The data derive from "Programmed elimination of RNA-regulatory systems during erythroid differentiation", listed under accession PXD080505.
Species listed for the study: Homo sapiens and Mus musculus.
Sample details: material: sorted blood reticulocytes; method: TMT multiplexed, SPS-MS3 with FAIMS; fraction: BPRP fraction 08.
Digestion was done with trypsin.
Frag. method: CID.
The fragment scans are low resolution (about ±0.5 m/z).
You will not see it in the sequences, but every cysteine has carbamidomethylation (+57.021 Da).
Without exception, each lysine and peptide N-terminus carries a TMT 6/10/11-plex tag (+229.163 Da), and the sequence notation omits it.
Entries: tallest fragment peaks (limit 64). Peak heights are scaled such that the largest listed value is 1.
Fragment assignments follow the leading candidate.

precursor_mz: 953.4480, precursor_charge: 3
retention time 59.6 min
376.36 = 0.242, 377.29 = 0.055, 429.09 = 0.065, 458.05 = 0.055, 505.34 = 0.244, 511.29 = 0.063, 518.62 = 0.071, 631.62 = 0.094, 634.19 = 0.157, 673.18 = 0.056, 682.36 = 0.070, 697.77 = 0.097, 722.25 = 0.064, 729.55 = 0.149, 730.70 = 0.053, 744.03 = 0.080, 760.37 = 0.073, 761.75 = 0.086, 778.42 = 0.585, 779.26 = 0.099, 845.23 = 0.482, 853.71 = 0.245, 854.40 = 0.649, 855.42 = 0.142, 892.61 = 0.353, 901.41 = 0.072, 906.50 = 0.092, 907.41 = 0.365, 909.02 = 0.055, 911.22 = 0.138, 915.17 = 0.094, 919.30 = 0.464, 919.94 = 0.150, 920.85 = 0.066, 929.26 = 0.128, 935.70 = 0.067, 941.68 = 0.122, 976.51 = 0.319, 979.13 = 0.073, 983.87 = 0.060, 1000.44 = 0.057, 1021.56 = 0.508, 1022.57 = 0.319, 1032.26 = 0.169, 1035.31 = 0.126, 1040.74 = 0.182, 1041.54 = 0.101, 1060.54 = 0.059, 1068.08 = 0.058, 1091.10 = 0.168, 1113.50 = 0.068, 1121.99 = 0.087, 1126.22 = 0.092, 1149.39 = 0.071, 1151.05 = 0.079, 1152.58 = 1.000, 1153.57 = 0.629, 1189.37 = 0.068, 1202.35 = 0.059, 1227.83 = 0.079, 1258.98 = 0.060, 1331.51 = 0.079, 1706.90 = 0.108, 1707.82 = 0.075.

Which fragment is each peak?
376.36 y1; 505.34 y2; 634.19 y3; 778.42 y5; 907.41 y6; 1035.31 y7; 518.62 y7^2; 1149.39 y8; 697.77 y10^2; 761.75 y11^2; 1706.90 y13; 853.71 y13^2; 919.30 y14^2; 983.87 y15^2; 729.55 b5; 892.61 b6; 1021.56 b7; 1152.58 b8; 976.51 b15^2; 1040.74 b16^2; 760.37 y5-H2O; 1032.26 b16-H2O^2; 1060.54 b17-H2O^2; 377.29 y1+i; 730.70 b5+i; 779.26 y5+i; 1022.57 b7+i; 1153.57 b8+i; 1707.82 y13+i

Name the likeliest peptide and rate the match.
  LDLSAYEMPSEDENQEGSEEK	very high

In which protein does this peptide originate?
WD repeat-containing protein 81 (Wdr81, Q5ND34, Mus musculus), residues 299 to 319.

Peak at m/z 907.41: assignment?
The peak at m/z 907.41 is the ion y6, which here means the last 6 residues (EGSEEK), charge 1+.

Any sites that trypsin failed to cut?
No site was missed.